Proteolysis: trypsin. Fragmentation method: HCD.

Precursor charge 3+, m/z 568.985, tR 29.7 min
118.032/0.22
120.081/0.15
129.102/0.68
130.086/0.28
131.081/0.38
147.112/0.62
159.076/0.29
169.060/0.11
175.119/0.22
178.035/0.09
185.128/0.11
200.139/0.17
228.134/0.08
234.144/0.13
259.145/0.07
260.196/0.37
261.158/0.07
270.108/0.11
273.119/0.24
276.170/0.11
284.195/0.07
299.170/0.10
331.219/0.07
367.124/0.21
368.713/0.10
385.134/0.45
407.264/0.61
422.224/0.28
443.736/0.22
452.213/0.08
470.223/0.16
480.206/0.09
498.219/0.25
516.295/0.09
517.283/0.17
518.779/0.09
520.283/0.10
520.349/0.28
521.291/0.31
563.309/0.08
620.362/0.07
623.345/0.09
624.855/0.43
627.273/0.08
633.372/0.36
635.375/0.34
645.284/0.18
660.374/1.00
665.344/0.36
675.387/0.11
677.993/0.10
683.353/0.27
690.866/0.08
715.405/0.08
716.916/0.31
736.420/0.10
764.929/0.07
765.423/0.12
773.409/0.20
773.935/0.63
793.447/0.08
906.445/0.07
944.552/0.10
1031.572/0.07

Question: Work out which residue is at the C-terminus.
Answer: Arginine, written R.

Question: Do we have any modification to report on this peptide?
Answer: No.

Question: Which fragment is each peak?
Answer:
| m/z | ion |
|---|---|
| 175.119 | y1 +R |
| 331.219 | y2 +R |
| 517.283 | y4 +GE |
| 259.145 | y4²⁺ |
| 518.779 | y8²⁺ |
| 624.855 | y10²⁺ +LV |
| 660.374 | y11²⁺ +A |
| 716.916 | y12²⁺ +I |
| 773.935 | y13²⁺ +N |
| 516.295 | y13³⁺ |
| 159.076 | b2 +SA |
| 273.119 | b3 +N |
| 623.345 | b12²⁺ |
| 906.445 | y7-NH3 |
| 764.929 | y13-H2O²⁺ |
| 765.423 | y13-NH3²⁺ |
| 131.081 | a2 |
| 563.309 | precursor-NH3³⁺ |
| 284.195 | ALV internal |
| 299.170 | ANI internal |

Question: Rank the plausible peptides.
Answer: SANIALVLYKDGERR
Est. probability: 99%